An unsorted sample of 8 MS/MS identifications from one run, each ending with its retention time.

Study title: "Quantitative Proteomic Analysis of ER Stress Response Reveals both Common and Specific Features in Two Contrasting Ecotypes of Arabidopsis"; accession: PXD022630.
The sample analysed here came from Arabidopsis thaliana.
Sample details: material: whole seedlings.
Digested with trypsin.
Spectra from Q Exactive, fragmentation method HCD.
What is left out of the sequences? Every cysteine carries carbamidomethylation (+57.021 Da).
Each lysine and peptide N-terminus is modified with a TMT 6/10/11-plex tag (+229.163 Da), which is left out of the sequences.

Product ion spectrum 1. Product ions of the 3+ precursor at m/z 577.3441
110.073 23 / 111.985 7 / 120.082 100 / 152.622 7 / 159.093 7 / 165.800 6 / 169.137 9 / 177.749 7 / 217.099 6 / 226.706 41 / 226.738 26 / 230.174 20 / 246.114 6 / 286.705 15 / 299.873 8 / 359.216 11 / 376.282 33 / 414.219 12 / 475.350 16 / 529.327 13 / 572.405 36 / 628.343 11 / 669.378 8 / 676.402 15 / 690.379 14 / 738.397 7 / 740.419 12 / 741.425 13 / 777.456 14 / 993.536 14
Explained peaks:
  120.082 immonium F
  572.405 y3
  376.282 y1
  230.174 tag ion
  475.350 y2
  676.402 b4
  286.705 y3++
  777.456 b5
  993.536 b7-H2O
  529.327 b3
  359.216 b1
Proposed peptide: ELGFTFSFPVK (confidence 95%)
tR = 47.7 min

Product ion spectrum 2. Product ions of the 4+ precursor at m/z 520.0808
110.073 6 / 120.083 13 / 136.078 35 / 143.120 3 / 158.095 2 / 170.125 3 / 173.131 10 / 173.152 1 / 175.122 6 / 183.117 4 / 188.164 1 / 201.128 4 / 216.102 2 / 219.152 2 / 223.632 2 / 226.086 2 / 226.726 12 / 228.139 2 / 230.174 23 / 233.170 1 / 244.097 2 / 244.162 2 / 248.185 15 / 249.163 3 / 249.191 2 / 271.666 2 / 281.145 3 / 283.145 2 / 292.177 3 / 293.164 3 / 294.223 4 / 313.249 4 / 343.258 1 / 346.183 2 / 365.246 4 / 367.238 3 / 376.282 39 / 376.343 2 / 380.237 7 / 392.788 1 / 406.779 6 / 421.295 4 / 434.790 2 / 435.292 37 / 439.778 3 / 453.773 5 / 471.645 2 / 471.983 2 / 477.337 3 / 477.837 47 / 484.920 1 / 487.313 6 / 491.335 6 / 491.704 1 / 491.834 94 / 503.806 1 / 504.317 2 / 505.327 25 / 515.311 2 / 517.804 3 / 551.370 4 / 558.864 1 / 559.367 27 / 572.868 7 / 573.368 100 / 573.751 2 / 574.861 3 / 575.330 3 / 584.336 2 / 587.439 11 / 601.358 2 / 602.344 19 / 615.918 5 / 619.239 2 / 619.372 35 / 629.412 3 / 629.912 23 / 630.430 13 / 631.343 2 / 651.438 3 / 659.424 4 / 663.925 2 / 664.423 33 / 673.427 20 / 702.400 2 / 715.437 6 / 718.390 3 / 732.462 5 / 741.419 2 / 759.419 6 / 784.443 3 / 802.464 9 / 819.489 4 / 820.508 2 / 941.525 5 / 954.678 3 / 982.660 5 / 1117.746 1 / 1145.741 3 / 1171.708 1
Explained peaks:
  573.368 b6++
  491.834 b5++
  376.282 y1
  435.292 b4++
  619.372 y3
  136.078 immonium Y
  664.423 b8-H2O++
  505.327 y2
  629.912 b7++
  230.174 tag ion
  673.427 b8++
  602.344 y3-NH3
  587.439 b1
  173.131 internal-IS-CO
  802.464 y5-NH3
  715.437 y4-NH3
  487.313 y2-H2O
  406.779 b3++
  732.462 y4
  982.660 b5
  819.489 y5
  294.223 b1++
  201.128 internal-IS
  183.117 internal-IS-H2O
  954.678 a5
  226.086 internal-NE-H2O
  244.162 y2-H2O++
  601.358 y3-H2O
  216.102 internal-NE-CO
  228.139 internal-LN
  283.145 internal-PQG
  244.097 internal-NE
Proposed peptide: KPQGLYISLNEK (confidence 99%)
tR = 27.0 min

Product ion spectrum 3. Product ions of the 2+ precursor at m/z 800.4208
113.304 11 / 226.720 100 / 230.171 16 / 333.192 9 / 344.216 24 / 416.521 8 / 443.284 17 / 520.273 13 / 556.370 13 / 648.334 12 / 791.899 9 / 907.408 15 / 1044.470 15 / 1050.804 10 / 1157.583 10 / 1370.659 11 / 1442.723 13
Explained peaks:
  344.216 b1
  443.284 b2
  230.171 tag ion
  1044.470 y10
  907.408 y9
  556.370 b3
  520.273 b8++
  648.334 y6
  333.192 y3
  791.899 prec-NH3++
Proposed peptide: NVIHGSDSVESAR (confidence 90%)
tR = 7.5 min

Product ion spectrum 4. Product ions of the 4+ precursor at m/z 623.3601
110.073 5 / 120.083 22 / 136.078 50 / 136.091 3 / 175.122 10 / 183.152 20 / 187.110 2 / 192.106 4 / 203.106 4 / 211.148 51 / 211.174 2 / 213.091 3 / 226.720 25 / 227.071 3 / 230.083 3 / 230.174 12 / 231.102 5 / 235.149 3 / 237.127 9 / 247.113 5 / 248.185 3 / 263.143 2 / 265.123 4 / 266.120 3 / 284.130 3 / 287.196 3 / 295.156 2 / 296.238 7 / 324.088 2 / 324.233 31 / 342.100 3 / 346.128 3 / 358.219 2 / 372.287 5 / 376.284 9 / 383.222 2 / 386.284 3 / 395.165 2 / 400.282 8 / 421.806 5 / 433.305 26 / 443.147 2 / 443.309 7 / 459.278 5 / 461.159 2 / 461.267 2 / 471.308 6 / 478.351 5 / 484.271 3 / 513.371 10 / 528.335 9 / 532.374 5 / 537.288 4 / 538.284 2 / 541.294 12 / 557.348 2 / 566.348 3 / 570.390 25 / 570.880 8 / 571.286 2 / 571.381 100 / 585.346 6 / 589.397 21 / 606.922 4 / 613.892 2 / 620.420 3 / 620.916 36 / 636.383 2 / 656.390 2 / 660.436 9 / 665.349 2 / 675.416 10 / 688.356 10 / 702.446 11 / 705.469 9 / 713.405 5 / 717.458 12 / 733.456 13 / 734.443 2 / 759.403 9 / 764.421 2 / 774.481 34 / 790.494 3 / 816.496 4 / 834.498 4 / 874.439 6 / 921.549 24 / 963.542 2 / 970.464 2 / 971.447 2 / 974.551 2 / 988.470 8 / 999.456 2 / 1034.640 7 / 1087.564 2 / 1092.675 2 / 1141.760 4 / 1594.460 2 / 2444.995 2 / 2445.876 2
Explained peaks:
  571.381 b7++
  136.078 immonium Y
  620.916 b8++
  120.083 immonium F
  541.294 y5
  230.174 tag ion
  702.446 b9++
  688.356 y6
  175.122 y1
  759.403 y7
  988.470 y9
  874.439 y8
  110.073 immonium H
  478.351 b5++
  421.806 b4++
  1141.760 b7
  484.271 y4
  386.284 b3++
  971.447 y9-NH3
  1087.564 y10
  970.464 y9-H2O
  295.156 y2-NH3
  383.222 y3
Proposed peptide: KLAALADVYVNDAFGTAHR (confidence 99%)
tR = 36.8 min

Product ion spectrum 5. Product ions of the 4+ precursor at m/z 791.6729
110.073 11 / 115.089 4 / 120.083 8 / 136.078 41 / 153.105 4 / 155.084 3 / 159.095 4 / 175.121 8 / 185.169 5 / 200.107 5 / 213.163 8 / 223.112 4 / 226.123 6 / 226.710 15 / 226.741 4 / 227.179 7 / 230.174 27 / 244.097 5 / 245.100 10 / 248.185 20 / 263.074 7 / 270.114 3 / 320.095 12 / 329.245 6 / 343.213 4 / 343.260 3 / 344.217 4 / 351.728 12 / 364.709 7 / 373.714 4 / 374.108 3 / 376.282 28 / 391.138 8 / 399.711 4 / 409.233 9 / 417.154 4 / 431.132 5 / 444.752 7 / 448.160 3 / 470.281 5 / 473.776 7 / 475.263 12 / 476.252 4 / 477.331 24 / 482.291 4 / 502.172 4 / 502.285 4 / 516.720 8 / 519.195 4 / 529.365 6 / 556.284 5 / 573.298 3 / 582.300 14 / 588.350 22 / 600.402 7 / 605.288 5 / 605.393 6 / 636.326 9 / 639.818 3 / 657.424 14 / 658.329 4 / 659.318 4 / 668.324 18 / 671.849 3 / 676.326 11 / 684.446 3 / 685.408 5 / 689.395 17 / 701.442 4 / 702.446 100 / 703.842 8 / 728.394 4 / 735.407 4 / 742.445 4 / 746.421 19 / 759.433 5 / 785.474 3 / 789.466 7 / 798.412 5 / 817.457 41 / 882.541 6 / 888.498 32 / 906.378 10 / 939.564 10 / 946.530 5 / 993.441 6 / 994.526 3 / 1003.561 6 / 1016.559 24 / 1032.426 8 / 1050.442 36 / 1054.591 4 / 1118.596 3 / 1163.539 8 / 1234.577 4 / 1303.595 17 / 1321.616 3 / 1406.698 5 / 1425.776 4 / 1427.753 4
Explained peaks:
  702.446 y4
  817.457 b6
  888.498 b7
  376.282 y1
  230.174 tag ion
  1016.559 b8
  477.331 y2
  588.350 b3
  746.421 b5
  689.395 b4
  320.095 internal-M(ox)DG
  351.728 y4++
  475.263 b2
  245.100 internal-PM(ox)
  939.564 y7-CH4SO
  213.163 internal-LV
  391.138 internal-QM(ox)D
  263.074 internal-M(ox)D
  473.776 y6++
  227.179 internal-IL
  789.466 a6
  605.393 y3
  226.123 internal-PQ
  1003.561 y7
  882.541 y6-CH4SO
  185.169 internal-LV-CO
  470.281 y7-CH4SO++
  200.107 internal-AQ
  1406.698 b12
  946.530 y6
  244.097 internal-DGA
  417.154 internal-DGPM(ox)
  502.285 y7++
  1054.591 y8-CH4SO
  344.217 b1
  343.213 y4-NH3++
  1118.596 y8
  448.160 internal-QM(ox)DG
  684.446 y4-H2O
  270.114 internal-DGP
  155.084 internal-GP
Proposed peptide: NMITGAAQM(ox)DGAILVVSGADGPM(ox)PQTK (confidence 99%)
tR = 34.7 min

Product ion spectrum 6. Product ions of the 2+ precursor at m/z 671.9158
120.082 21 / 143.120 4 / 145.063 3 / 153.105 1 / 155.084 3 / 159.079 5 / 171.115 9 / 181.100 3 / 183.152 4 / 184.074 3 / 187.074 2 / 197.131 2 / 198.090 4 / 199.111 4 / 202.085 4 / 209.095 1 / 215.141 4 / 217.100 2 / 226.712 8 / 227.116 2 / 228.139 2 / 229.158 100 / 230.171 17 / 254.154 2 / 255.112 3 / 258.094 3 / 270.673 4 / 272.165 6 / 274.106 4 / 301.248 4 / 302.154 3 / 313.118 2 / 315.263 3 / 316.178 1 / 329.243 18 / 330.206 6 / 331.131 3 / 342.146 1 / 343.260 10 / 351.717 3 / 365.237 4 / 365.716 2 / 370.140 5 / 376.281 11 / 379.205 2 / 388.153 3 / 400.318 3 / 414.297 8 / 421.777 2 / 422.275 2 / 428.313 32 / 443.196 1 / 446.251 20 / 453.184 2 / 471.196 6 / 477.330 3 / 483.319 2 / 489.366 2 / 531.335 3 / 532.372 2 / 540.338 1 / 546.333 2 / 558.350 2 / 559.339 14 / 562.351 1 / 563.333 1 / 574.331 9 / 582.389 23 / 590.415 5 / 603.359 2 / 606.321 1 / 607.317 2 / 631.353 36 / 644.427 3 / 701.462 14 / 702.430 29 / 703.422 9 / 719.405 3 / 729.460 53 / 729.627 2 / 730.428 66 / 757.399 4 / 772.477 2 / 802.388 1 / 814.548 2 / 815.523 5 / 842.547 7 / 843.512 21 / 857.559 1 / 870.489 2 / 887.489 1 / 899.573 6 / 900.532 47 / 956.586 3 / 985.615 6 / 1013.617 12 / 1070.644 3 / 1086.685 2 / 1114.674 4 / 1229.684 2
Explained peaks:
  229.158 y2
  730.428 b5
  900.532 b7
  631.353 b4
  702.430 a5
  843.512 b6
  230.171 tag ion
  1013.617 b8
  343.260 b1
  171.115 internal-IG
  574.331 b3
  703.422 a5 isotope
  414.297 b2
  330.206 y3
  272.165 internal-GLT
  985.615 a8
  815.523 a6
  215.141 internal-LT
  199.111 internal-TP
  1114.674 b9
  143.120 internal-IG-CO
  315.263 a1
  181.100 internal-TP-H2O
  546.333 a3
  254.154 internal-GLT-H2O
  603.359 a4
  197.131 internal-LT-H2O
  1086.685 a9
Proposed peptide: LACGVIGLTPL (confidence 99%)
tR = 50.1 min

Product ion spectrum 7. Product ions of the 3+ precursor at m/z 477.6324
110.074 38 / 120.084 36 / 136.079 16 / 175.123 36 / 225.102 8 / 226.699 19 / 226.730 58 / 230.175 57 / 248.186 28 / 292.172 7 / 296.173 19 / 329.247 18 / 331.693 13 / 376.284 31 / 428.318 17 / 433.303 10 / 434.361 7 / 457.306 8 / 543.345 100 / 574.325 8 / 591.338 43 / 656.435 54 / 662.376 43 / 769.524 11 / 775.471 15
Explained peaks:
  543.345 b3
  230.175 tag ion
  656.435 b4
  662.376 y5
  591.338 y4
  175.123 y1
  296.173 y4++
  329.247 b1
  428.318 b2
  136.079 immonium Y
  775.471 y6
  331.693 y5++
  769.524 b5
  574.325 y4-NH3
Proposed peptide: VVDLLAPYRR (confidence 99%)
tR = 26.2 min

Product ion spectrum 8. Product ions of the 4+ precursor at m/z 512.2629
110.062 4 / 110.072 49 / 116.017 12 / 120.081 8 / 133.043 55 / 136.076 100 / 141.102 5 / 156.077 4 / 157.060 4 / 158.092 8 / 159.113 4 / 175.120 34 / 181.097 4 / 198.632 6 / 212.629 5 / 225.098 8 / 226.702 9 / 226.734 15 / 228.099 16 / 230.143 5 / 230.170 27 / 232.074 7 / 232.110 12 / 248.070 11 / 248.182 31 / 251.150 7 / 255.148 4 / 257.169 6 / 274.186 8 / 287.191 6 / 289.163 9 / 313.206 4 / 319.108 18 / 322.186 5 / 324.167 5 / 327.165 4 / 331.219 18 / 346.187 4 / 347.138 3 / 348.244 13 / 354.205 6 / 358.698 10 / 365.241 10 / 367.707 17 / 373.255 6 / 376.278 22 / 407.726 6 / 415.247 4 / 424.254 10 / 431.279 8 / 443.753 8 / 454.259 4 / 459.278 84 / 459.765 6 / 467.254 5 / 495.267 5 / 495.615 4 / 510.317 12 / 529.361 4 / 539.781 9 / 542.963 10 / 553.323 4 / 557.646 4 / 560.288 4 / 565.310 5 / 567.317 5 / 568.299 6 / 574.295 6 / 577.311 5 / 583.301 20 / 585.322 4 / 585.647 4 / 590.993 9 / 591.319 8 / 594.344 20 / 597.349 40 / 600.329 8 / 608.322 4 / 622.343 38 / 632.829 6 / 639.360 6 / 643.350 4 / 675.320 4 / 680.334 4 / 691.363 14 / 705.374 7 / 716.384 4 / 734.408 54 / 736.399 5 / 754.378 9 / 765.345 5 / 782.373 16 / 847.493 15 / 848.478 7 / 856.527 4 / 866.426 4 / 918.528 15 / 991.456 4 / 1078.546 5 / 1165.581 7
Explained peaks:
  136.076 immonium Y
  459.278 b2
  133.043 immonium C(cam)
  734.408 y6
  110.072 immonium H
  597.349 y5
  622.343 b3
  175.120 y1
  230.170 tag ion
  583.301 y10++
  594.344 a3
  331.219 b1
  319.108 internal-SCA
  367.707 y6++
  782.373 b4
  918.528 y8
  847.493 y7
  510.317 y4
  248.070 internal-SC
  358.698 y6-H2O++
  424.254 y7++
  539.781 y9++
  754.378 a4
  225.098 internal-HS
  431.279 a2
  274.186 y2
  158.092 y1-NH3
  251.150 internal-IH
  232.074 internal-CA
  373.255 y3
  459.765 y8++
  574.295 y10-H2O++
  632.829 y11++
  324.167 internal-SHV
  765.345 b4-NH3
  322.186 internal-AIH
  415.247 y7-H2O++
  347.138 internal-CVS
Proposed peptide: TQYCVSCAIHSHVVR (confidence 99%)
tR = 10.3 min